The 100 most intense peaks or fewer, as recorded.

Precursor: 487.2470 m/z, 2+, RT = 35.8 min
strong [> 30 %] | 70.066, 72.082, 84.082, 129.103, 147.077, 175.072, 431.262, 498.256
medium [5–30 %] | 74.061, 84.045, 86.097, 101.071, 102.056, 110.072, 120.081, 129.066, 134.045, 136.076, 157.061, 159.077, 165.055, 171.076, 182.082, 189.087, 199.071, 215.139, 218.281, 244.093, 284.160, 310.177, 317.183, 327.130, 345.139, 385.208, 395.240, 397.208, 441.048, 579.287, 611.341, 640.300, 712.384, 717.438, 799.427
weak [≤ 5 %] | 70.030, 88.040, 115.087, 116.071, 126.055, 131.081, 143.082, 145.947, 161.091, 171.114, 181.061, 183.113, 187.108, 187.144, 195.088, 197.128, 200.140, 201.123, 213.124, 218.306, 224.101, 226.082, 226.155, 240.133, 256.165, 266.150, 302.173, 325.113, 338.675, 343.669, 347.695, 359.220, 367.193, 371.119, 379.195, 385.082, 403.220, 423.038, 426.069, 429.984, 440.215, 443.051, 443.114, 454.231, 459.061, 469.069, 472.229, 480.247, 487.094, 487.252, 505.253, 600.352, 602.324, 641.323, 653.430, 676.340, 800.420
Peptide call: SSSTLTSKY
Reliability: 0.99
Chemical formula: C41H68N10O17; Monoisotopic mass: 972.4764 Da; Precursor mass error: +3.1 ppm; Bonds covered: 7 of 8; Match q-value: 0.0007
Ion assignments: 147.077 = a2; 84.082 = imm(K-NH3); 175.072 = b2; 498.256 = y4; 86.097 = imm(L/I); 611.341 = y5; 182.082 = y1; 799.427 = y7; 136.076 = imm(Y); 310.177 = y2; 397.208 = y3; 244.093 = b3-H2O; 317.183 = TSK internal; 712.384 = y6; 345.139 = b4-H2O; 157.061 = b2-H2O; 284.160 = STL-H2O internal; 74.061 = imm(T); 403.220 = STLT internal; 480.247 = y4-H2O; 302.173 = STL internal; 379.195 = y3-H2O; 347.695 = y6-H2O++

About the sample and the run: The sample derives from Homo sapiens. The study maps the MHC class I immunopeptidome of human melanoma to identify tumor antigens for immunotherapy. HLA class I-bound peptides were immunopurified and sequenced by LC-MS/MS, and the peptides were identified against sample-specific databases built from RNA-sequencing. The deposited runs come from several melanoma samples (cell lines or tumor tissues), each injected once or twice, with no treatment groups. Sample conditions: extract: MHC class I immunoprecipitated peptides. Protease: none. Mass spectrometer used: orbitrap.